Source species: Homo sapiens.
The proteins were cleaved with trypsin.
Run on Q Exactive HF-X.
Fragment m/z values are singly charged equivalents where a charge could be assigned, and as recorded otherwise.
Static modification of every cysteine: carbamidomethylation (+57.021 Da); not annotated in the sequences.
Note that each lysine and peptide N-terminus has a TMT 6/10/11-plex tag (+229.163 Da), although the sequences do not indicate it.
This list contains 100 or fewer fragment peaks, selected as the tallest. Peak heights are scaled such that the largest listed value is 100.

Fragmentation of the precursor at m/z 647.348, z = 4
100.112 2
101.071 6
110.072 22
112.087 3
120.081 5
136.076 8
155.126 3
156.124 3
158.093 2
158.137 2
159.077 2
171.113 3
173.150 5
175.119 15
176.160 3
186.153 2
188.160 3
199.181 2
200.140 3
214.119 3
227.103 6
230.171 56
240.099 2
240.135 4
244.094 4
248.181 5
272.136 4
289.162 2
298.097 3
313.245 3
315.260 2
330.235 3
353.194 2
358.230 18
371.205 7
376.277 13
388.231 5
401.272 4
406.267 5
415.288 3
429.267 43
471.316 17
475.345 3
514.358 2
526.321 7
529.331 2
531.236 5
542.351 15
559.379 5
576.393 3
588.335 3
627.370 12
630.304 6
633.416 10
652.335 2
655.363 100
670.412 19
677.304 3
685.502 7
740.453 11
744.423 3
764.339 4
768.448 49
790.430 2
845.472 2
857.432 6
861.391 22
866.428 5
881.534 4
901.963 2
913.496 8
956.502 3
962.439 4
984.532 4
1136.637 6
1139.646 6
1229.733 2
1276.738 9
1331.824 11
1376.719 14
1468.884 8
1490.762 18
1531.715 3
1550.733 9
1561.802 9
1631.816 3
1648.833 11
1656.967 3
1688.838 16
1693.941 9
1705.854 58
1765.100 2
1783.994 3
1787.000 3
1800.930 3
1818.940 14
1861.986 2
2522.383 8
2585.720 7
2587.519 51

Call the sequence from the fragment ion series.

The precursor appears at m/z 647.348 with charge 4+; its neutral mass is 2585.363 Da.

y ions: C-terminus first, starting mass water plus a proton (19.018):
y1 175.119: +156.101 = R
y2 289.162: +114.043 = N
y3 388.231: +99.069 = V
y5 677.304: +289.073 = tentatively C(+57.02) + E, order unknown
y6 764.339: +87.035 = S
y7 861.391: +97.052 = P
y8 962.439: +101.048 = T
y10 1376.719: +414.280 = tentatively G + K(+229.16), order unknown
y11 1490.762: +114.043 = N
y12 1561.802: +71.040 = A
y13 1648.833: +87.031 = S
y14 1705.854: +57.021 = G
y15 1818.940: +113.086 = L/I
Subtract the last y ion from the whole peptide (MH+): 767.43 = an unassigned stretch

b series (read from the N-terminus; start 1.007, a proton):
b1 358.230: +357.223 = Q with the terminal +229.16
b2 429.267: +71.037 = A
b3 526.321: +97.054 = P
b4 655.363: +129.042 = E
b5 768.448: +113.085 = L/I
b6 881.534: +113.086 = L/I

Reading, N- to C-terminus: QAPELLGSAN{414.280}TPS{289.073}VNR (unresolved stretches are given as masses). L stands for leucine or isoleucine, which have the same mass.

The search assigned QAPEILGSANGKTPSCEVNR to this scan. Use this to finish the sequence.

Gap 414.280 -> GK(+229.16) (414.279)
Gap 289.073 -> C(+57.02)E (289.073)
Whole peptide: calculated 2585.364 Da, measured 2585.363.

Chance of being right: 0.99
Peak assignments: 175.119: y1 | 289.162: y2 | 388.231: y3 | 677.304: y5 | 764.339: y6 | 861.391: y7 | 962.439: y8 | 1376.719: y10 | 1490.762: y11 | 1561.802: y12 | 1648.833: y13 | 1705.854: y14 | 1818.940: y15 | 358.230: b1 | 429.267: b2 | 526.321: b3 | 655.363: b4 | 768.448: b5 | 881.534: b6 | 158.093: y1-NH3 | 272.136: y2-NH3 | 371.205: y3-NH3 | 1631.816: y13-NH3 | 1688.838: y14-NH3 | 1800.930: y15-H2O | 330.235: a1 | 401.272: a2 | 627.370: a4 | 740.453: a5 | 159.077: int. SA | 171.113: int. LG | 214.119: int. VN | 227.103: int. PE | 415.288: int. GK | 529.331: int. NGK | 101.071: immonium Q | 112.087: immonium R-NH3 | 230.171: tag ion